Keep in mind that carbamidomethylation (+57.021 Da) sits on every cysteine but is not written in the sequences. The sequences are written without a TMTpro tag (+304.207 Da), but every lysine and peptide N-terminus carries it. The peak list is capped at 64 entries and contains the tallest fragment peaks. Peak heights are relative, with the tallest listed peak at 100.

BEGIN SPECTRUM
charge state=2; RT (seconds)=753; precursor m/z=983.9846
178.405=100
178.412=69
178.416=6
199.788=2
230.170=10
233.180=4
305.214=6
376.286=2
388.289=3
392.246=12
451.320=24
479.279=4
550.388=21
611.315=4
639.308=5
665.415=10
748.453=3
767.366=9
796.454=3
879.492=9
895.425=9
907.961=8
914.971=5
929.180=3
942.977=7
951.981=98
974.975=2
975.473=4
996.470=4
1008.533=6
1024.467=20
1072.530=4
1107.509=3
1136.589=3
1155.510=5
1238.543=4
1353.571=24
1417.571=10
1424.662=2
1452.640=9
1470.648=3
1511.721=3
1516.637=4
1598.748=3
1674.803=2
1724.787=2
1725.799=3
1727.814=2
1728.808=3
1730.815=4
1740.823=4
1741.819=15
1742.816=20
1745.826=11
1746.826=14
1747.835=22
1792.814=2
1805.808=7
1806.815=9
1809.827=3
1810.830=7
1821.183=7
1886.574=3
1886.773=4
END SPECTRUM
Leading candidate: SSCQQEMM[Oxidation]DVK
Probability correct: 50%
Other candidates: SSCQQEM[Oxidation]MDVK [45%]
Protein's organism: Homo sapiens
Peak assignments under the best match: 451.320 = y1 +K | 550.388 = y2 +V | 665.415 = y3 +D | 1072.530 = y6 +EMM[Oxidation] | 392.246 = b1 +S | 479.279 = b2 +S | 639.308 = b3 +C | 767.366 = b4 +Q | 895.425 = b5 +Q | 1024.467 = b6 +E | 1155.510 = b7 +M | 1417.571 = b9 +M[Oxidation]D | 1516.637 = b10 +V | 748.453 = y4-CH4SO | 879.492 = y5-CH4SO | 1008.533 = y6-CH4SO | 1136.589 = y7-CH4SO | 1511.721 = y10-CH4SO | 1238.543 = b8-CH4SO | 1353.571 = b9-CH4SO | 1452.640 = b10-CH4SO | 611.315 = a3 | 996.470 = a6 | 951.981 = parent-CH4SO++ | 974.975 = parent-H2O++ | 975.473 = parent-NH3++ | 305.214 = cleaved tag

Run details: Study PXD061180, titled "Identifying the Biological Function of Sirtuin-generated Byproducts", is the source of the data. Material from Homo sapiens was analysed. Recorded for this sample: strain: HCT116; material: cell lysate; extract: soluble fraction after 48-58 °C heat gradient; multiplexed treatments: water control, O-acetyl-ADP-ribose, ADP-ribose, nicotinamide, NAD, AMP (1 mM each). For digestion, trypsin was used. MS/MS on Orbitrap Fusion Lumos, fragmentation by HCD.